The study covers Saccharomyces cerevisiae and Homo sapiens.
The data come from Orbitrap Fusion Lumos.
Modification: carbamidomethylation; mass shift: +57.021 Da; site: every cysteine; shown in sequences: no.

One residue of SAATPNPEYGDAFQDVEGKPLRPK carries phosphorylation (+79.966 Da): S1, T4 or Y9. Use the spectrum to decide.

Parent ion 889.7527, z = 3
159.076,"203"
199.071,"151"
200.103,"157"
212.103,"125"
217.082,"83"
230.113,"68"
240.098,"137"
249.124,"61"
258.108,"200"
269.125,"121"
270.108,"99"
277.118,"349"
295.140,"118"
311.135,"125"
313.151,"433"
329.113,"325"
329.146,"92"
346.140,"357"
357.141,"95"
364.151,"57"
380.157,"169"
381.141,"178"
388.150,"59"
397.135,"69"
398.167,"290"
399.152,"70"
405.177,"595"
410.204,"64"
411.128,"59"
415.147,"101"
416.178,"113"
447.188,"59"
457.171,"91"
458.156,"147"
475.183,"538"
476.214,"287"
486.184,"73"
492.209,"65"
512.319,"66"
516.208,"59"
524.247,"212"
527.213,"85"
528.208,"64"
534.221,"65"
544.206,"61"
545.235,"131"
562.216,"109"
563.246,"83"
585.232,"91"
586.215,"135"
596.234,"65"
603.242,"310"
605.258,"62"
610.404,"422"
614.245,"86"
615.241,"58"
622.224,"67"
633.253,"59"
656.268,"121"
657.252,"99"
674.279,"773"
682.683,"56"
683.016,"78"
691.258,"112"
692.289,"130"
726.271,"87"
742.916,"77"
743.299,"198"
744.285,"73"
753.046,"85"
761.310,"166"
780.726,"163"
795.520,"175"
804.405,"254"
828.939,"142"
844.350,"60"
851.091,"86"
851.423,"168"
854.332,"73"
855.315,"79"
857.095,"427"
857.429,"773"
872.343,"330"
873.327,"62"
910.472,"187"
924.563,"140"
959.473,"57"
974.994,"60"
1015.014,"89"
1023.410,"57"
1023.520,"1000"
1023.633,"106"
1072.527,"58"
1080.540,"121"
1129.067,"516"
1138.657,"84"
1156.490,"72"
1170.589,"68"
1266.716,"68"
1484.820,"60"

Looking at b2 at 159.076 and b3 at 230.113, the match is with T4, not with S1. Modification at T4 explains y16 2+ at 910.472, y18 2+ at 1023.520 and y20 2+ at 1129.067; modification at Y9 does not. Modified at T4: SAAT(ph)PNPEYGDAFQDVEGKPLRPK.

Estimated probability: 0.95
Lower-ranked matches: S(ph)AATPNPEYGDAFQDVEGKPLRPK (prob. 0.05)
Peak identities under the best match:
| m/z | ion |
|---|---|
| 610.40 | y5 |
| 795.52 | y7 |
| 924.56 | y8 |
| 1023.63 | y9 |
| 512.32 | y9 2+ |
| 1138.66 | y10 |
| 1266.72 | y11 |
| 1484.82 | y13 |
| 742.92 | y13 2+ |
| 828.94 | y15 2+ |
| 910.47 | y16 2+ |
| 974.99 | y17 2+ |
| 1023.52 | y18 2+ |
| 1080.54 | y19 2+ |
| 1129.07 | y20 2+ |
| 159.08 | b2 |
| 230.11 | b3 |
| 411.13 | b4 |
| 622.22 | b6 |
| 1015.01 | y18-NH3 2+ |
| 1170.59 | y21-H3PO4 2+ |
| 212.10 | b3-H2O |
| 313.15 | b4-H3PO4 |
| 410.20 | b5-H3PO4 |
| 524.25 | b6-H3PO4 |
| 1156.49 | b12-H3PO4 |
| 857.10 | prec-H3PO4 3+ |
| 447.19 | internal PEYG |
| 562.22 | internal PEYGD |
| 633.25 | internal PEYGDA |
| 857.43 | prec-H3PO4 3+ M+1 |